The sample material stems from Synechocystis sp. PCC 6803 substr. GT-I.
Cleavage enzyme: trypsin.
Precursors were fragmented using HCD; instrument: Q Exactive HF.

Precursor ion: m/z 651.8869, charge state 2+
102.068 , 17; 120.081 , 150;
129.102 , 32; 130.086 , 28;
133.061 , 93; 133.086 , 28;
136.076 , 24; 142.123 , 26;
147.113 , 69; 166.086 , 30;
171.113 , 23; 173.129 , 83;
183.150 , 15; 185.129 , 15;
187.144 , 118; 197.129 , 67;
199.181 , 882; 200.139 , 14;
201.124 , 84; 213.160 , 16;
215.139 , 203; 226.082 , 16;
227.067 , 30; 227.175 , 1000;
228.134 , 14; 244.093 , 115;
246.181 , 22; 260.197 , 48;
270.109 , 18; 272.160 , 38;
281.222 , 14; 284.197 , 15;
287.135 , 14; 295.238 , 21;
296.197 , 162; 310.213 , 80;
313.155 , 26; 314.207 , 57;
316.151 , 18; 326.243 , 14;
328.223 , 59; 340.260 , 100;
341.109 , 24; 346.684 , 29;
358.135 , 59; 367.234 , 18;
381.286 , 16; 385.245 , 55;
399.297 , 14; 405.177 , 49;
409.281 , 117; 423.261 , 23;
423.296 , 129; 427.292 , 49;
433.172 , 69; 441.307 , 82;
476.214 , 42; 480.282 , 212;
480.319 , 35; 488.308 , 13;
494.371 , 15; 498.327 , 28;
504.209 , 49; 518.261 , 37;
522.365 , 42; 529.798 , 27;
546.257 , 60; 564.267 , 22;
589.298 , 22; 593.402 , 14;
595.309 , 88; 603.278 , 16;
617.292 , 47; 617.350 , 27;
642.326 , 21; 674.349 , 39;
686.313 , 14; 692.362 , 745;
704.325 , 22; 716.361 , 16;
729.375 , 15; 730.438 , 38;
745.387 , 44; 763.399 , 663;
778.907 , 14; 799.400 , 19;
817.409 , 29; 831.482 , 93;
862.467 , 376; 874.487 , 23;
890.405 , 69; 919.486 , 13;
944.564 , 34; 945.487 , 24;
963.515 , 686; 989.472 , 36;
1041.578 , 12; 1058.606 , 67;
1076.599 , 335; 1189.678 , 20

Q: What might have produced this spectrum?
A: LLITVAPDGYLK
Probability correct: 0.99
Other possibilities: none

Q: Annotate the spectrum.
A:
ion	m/z
b2	227.175
a2	199.181
y6	692.362
y9	963.515
y7	763.399
y8	862.467
y10	1076.599
y4	480.282
int(IT)	215.139
int(ITV-18)	296.197
b4-18	423.296
int(IT-28)	187.144
b3	340.260
y5	595.309
int(TV)	201.124
int(TV-28)	173.129
b4	441.307
int(LIT-18)	310.213
int(PDGY)	433.172
y1	147.113
int(IT-18)	197.129
int(PDGYL)	546.257
int(LIT)	328.223
int(ITV)	314.207
int(ITVA)	385.245
int(LITV)	427.292
y2	260.197
y7-18	745.387
b5-18	522.365
y6-18	674.349
int(TVA)	272.160
y1-18	129.102
y6^2+	346.684
y1-17	130.086
y10-18^2+	529.798
imm(Y)	136.076
y3	423.261
int(VA)	171.113
y11	1189.678
int(PDG)	270.109
b6-18	593.402

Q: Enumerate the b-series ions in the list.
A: b2, b3 and b4.

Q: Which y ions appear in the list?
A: y1, y2, y3, y4, y5, y6, y7, y8, y9, y10 and y11.

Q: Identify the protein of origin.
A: Slr1619 protein (slr1619, P72897), residues 235 to 246.

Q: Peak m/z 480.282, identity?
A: m/z 480.282 is due to y4, that is, the last 4 residues (GYLK), charge 1+.